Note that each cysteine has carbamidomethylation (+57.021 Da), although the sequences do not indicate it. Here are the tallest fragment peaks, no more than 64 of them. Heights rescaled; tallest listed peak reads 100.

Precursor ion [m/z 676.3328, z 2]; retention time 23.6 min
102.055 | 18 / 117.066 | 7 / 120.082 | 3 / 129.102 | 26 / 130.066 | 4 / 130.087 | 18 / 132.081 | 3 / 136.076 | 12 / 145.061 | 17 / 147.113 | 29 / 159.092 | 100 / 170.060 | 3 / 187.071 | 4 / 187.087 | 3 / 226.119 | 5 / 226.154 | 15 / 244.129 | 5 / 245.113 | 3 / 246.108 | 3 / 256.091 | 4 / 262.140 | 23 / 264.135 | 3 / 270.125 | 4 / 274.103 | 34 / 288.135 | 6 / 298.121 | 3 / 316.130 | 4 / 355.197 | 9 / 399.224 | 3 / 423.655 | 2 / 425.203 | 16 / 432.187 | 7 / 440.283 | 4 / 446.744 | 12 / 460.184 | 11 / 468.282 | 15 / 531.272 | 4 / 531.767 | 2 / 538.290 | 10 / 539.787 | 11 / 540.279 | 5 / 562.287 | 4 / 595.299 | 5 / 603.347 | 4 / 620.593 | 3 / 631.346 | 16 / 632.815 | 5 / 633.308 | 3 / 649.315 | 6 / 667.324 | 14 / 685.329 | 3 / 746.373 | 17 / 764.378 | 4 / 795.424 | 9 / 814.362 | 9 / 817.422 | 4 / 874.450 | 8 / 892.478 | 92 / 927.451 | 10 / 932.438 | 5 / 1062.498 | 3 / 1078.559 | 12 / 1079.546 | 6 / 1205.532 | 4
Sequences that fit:
* SGEWPKEIYDK (secure)
Formula: C62H90N14O20 | Error: +4.0 ppm | Bond coverage: 10 of 10 | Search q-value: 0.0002 | Species: Anaerostipes caccae | Observed mass: 1350.651 Da
Annotated peaks:
102.055 | 18 <Imm-E> / 117.066 | 7 <a2+> / 120.082 | 3 <n/a> / 129.102 | 26 <y1-H2O+> / 130.066 | 4 <n/a> / 130.087 | 18 <y1-NH3+> / 132.081 | 3 <n/a> / 136.076 | 12 <Imm-Y> / 145.061 | 17 <b2+> / 147.113 | 29 <y1+> / 159.092 | 100 <Imm-W> / 170.060 | 3 <n/a> / 187.071 | 4 <int GE> / 187.087 | 3 <n/a> / 226.119 | 5 <n/a> / 226.154 | 15 <int PK> / 244.129 | 5 <y2-H2O+> / 245.113 | 3 <y2-NH3+> / 246.108 | 3 <a3+> / 256.091 | 4 <b3-H2O+> / 262.140 | 23 <y2+> / 264.135 | 3 <n/a> / 270.125 | 4 <n/a> / 274.103 | 34 <b3+> / 288.135 | 6 <int EW-CO> / 298.121 | 3 <int EW-H2O> / 316.130 | 4 <int EW> / 355.197 | 9 <int PKE> / 399.224 | 3 <n/a> / 423.655 | 2 <n/a> / 425.203 | 16 <y3+> / 432.187 | 7 <a4+> / 440.283 | 4 <n/a> / 446.744 | 12 <y7++> / 460.184 | 11 <b4+> / 468.282 | 15 <int PKEI> / 531.272 | 4 <y8-NH3++> / 531.767 | 2 <n/a> / 538.290 | 10 <y4+> / 539.787 | 11 <y8++> / 540.279 | 5 <n/a> / 562.287 | 4 <n/a> / 595.299 | 5 <y9-H2O++> / 603.347 | 4 <n/a> / 620.593 | 3 <n/a> / 631.346 | 16 <int PKEIY> / 632.815 | 5 <y10++> / 633.308 | 3 <n/a> / 649.315 | 6 <y5-H2O+> / 667.324 | 14 <y5+> / 685.329 | 3 <b6+> / 746.373 | 17 <int PKEIYD> / 764.378 | 4 <n/a> / 795.424 | 9 <y6+> / 814.362 | 9 <b7+> / 817.422 | 4 <n/a> / 874.450 | 8 <n/a> / 892.478 | 92 <y7+> / 927.451 | 10 <b8+> / 932.438 | 5 <n/a> / 1062.498 | 3 <n/a> / 1078.559 | 12 <y8+> / 1079.546 | 6 <n/a> / 1205.532 | 4 <b10+>

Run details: Organisms in this study: Anaerostipes caccae and Pseudoramibacter alactolyticus. The sample: material: cells; time: mid-exponential phase. The peptides come from proteins digested with trypsin. Peptides were fragmented with HCD and the spectra were recorded on Q Exactive.